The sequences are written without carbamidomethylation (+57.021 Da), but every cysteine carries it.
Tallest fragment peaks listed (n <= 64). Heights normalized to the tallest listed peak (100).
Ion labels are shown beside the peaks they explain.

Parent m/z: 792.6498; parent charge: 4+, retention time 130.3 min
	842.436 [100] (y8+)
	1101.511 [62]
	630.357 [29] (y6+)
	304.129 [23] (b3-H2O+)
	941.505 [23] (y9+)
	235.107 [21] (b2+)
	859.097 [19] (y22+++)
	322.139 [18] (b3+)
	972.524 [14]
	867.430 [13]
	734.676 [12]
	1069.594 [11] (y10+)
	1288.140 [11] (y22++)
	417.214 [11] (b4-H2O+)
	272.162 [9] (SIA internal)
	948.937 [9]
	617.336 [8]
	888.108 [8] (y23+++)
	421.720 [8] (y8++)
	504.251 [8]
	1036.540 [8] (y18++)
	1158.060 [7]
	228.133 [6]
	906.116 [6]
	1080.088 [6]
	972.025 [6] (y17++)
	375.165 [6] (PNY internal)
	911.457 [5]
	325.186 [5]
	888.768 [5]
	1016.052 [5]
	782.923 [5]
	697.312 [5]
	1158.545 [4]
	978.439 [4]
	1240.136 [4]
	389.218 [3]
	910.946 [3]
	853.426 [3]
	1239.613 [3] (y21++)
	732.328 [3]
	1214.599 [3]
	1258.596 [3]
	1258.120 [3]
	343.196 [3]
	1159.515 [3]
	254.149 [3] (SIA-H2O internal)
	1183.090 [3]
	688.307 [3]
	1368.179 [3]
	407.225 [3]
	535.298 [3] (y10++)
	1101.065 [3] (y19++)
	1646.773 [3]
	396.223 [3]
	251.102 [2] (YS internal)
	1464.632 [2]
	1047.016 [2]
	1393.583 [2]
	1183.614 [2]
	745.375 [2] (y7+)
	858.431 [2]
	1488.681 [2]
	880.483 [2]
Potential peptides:
- AYSIASPNYEEHLEFFSIKVPDGPLTSR: 0.90
Calculated monoisotopic mass: 3166.5611 Da | Precursor mass error: +2.8 ppm | Matched intensity: 56% | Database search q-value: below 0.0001 | Observed mass: 3166.570 Da

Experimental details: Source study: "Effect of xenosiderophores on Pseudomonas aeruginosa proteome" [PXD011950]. Source species: Pseudomonas aeruginosa PAO1. Protein digestion was performed with trypsin. The peptides were measured on Q Exactive.